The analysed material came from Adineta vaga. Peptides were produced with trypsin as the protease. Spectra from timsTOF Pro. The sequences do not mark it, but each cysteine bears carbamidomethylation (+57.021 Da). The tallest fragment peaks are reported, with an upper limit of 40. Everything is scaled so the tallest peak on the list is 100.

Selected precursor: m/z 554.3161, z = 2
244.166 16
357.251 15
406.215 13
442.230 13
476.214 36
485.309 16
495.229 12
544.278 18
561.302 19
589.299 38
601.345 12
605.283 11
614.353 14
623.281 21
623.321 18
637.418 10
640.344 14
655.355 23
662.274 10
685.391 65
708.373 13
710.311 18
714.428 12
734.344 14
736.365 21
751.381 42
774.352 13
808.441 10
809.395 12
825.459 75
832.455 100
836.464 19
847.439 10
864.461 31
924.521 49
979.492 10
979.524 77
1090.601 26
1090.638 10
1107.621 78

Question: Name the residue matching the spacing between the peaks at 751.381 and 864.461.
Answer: The residue mass of leucine or isoleucine (L/I) is 113.084, which matches the gap of 113.080.

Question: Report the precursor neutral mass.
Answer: 1106.618 Da, where the mass equals 2 times (m/z − 1.00728).

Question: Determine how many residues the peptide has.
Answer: Length: 9 residues.

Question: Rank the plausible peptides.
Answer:
1. KFFAEQLPK: 0.99

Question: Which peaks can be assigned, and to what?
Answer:
y2	244.166
y3	357.251
y4	485.309
y5	614.353
y6	685.391
y7	832.455
y8	979.524
b5	623.321
b6	751.381
b7	864.461
b3-17	406.215
b7-17	847.439
a7	836.464
prec	1107.621
internal AEQL	442.230
internal FAEQ	476.214

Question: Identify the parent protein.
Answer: glutathione transferase (EDS130_LOCUS39913, A0A815Q155, Adineta ricciae), residues 120 to 128.

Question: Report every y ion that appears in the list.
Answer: y2, y3, y4, y5, y6, y7 and y8.

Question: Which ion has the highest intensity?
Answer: The peak at m/z 832.455 is y7: the last 7 residues (FAEQLPK), charge 1+.